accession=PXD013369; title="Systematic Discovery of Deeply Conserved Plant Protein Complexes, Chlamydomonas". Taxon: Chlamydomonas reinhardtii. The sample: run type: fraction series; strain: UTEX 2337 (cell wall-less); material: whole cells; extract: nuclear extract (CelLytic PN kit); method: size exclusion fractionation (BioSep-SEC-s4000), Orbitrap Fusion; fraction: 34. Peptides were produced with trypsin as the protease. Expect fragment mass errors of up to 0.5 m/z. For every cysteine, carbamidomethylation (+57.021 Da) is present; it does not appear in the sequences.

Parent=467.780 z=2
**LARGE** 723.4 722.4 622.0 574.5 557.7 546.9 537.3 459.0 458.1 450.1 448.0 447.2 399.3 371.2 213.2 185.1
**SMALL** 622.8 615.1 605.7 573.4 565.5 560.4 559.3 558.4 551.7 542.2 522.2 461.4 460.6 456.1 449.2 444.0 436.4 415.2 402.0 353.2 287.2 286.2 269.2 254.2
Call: VIYTTPLK 90%
Modifications: none
Monoisotopic mass: 933.5535 Da
Bonds covered: 1 of 7
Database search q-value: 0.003
Taxon: Chlamydomonas reinhardtii
Measured neutral mass: 933.545 Da
Annotated peaks: 722.4 (y6), 459.0 (precursor-H2O²⁺), 723.4 (y6 isotope), 213.2 (b2), 185.1 (a2)